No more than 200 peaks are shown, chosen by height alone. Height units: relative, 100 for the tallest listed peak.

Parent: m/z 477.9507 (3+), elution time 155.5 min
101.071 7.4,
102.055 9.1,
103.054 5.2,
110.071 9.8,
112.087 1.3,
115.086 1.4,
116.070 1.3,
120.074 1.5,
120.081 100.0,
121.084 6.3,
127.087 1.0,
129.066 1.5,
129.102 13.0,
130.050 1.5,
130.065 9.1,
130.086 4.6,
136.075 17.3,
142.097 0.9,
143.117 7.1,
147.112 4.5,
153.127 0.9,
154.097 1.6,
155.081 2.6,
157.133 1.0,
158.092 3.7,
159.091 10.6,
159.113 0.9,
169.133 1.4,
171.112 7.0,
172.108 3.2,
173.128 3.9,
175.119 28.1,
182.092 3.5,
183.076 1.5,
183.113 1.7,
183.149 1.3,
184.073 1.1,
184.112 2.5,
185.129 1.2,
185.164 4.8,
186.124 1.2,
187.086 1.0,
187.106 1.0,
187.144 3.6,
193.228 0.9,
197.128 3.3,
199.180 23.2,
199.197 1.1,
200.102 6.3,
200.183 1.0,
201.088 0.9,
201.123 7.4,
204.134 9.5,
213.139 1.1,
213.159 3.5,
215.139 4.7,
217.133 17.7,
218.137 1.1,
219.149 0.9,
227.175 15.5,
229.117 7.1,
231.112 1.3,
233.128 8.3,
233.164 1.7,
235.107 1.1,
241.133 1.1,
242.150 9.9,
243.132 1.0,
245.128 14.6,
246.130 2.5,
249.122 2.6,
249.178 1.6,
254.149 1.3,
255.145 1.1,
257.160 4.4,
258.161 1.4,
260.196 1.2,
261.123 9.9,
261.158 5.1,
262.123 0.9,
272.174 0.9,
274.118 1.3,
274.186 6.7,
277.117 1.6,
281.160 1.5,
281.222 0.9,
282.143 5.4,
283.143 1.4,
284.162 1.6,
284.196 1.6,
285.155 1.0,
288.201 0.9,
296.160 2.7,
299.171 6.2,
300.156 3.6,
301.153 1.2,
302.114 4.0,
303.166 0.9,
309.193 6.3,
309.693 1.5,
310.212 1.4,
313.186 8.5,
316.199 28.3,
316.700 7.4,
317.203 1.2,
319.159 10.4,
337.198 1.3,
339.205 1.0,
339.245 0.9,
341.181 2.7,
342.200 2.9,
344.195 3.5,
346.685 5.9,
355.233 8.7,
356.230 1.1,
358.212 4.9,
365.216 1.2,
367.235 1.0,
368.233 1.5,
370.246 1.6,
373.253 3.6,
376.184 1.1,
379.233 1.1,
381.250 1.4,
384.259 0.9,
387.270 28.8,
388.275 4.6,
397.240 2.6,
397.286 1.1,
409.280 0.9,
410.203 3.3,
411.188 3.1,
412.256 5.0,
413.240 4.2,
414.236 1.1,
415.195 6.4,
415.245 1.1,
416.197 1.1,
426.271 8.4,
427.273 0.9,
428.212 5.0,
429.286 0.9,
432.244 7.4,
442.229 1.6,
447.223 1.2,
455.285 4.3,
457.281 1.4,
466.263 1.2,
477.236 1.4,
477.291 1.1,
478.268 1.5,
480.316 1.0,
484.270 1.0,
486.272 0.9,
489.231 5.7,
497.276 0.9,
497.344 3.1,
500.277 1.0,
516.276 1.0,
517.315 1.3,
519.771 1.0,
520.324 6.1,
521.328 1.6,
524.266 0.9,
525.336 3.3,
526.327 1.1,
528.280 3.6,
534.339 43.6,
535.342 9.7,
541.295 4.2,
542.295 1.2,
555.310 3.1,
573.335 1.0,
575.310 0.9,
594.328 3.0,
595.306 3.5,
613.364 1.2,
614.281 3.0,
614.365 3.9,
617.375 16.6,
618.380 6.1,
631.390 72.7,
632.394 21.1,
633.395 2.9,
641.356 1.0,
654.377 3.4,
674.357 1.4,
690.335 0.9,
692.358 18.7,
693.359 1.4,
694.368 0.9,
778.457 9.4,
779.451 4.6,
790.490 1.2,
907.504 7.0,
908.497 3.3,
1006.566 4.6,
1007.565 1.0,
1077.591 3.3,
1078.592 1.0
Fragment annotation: 175.119 y1, 274.186 y2, 387.270 y3, 534.339 y4, 631.390 y5, 316.199 y5^2, 778.457 y6, 907.504 y7, 1006.566 y8, 227.175 b2, 355.233 b3, 426.271 b4, 525.336 b5, 654.377 b6, 158.092 y1-17, 257.160 y2-17, 370.246 y3-17, 517.315 y4-17, 614.365 y5-17, 594.328 y10-18^2, 199.180 a2, 497.344 a5, 143.117 internal-AV-28, 171.112 internal-AV, 172.108 internal-QA-28, 185.164 internal-LV-28, 200.102 internal-QA, 201.123 internal-VE-28, 213.159 internal-LV, 217.133 internal-FP-28, 229.117 internal-VE, 233.164 internal-FL-28, 242.150 internal-LQ, 245.128 internal-FP, 249.122 internal-EF-28, 261.158 internal-FL, 277.117 internal-EF, 282.143 internal-AVE-18, 299.171 internal-QAV, 300.156 internal-AVE, 313.186 internal-LQA, 358.212 internal-PFL, 376.184 internal-VEF, 412.256 internal-LQAV, 428.212 internal-QAVE, 447.223 internal-AVEF, 457.281 internal-PFLV, 101.071 Q immonium, 102.055 E immonium, 112.087 R-17 immonium, 120.081 F immonium, 121.084 F immonium M+1, 200.183 a2 M+1, 218.137 internal-FP-28 M+1, 246.130 internal-FP M+1, 258.161 y2-17 M+1, 283.143 internal-AVE-18 M+1, 316.700 y5^2 M+1, 317.203 y5^2 M+2, 388.275 y3 M+1, 427.273 b4 M+1, 535.342 y4 M+1, 632.394 y5 M+1, 633.395 y5 M+2, 1007.565 y8 M+1
First choice: ILQAVEFPFLVR [very high, 99%]
Chemical formula: C70H110N16O16; Mass error: +1.2 ppm; Bond coverage: 10 of 11; Measured neutral mass: 1430.830 Da; Residues the ladder does not order: none

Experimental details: Sampled organism(s): Mus musculus. Recorded for this sample: genotype: wild type. The protease used was trypsin. Instrument = Q Exactive Plus; fragmentation = HCD.